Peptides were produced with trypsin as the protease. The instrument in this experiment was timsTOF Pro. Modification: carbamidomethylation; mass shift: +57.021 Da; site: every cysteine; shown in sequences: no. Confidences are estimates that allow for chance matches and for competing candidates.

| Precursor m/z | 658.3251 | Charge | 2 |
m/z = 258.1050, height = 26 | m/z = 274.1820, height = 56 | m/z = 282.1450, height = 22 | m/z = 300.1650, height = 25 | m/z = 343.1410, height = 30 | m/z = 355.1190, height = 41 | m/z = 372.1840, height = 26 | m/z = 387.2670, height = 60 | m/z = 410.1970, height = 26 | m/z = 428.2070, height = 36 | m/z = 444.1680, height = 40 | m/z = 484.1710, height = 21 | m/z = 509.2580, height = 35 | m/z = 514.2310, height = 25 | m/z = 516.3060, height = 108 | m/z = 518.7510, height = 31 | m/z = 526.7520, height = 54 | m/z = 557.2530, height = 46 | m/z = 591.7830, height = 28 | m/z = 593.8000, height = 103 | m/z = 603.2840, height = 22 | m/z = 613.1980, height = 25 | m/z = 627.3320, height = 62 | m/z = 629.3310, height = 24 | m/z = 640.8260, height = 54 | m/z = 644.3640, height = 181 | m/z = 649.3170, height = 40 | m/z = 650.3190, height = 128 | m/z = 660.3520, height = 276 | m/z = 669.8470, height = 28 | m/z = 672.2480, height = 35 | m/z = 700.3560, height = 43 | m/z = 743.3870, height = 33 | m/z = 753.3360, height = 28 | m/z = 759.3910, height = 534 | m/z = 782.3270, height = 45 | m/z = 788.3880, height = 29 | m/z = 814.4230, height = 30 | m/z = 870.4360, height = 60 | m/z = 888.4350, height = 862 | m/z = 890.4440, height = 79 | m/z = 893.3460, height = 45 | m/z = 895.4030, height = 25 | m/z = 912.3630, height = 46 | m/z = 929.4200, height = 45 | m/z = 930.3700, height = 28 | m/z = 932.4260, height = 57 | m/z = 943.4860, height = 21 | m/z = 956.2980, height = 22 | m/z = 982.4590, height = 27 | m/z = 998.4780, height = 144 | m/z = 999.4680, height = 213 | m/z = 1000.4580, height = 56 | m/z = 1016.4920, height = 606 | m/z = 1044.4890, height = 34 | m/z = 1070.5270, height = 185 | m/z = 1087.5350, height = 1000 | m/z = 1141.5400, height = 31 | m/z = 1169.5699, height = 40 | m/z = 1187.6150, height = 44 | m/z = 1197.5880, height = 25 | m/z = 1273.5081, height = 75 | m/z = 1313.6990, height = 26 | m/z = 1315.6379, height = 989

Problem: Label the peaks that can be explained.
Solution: 274.1820 y2 +VR; 387.2670 y3 +L; 516.3060 y4 +E; 644.3640 y5 +Q; 759.3910 y6 +D; 888.4350 y7 +E; 1016.4920 y8 +Q; 1087.5350 y9 +A; 593.8000 y10++ +V; 428.2070 b4; 557.2530 b5 +E; 1141.5400 b10; 627.3320 y5-NH3; 870.4360 y7-H2O; 998.4780 y8-H2O; 999.4680 y8-NH3; 1169.5699 y10-NH3; 282.1450 b3-H2O; 410.1970 b4-H2O; 782.3270 b7-H2O; 912.3630 b8-NH3; 649.3170 precursor-H2O++; 1315.6379 precursor; 258.1050 int(QE); 444.1680 int(AQED)

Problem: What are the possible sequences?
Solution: EVAQEDQELVR [confident, 99%]

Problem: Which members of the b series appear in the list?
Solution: b4, b5 and b10.

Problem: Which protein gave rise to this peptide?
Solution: Sulfite reductase [NADPH] subunit beta (PDIGIT_LOCUS1883, A0A9W4U4V3), residues 173 to 183.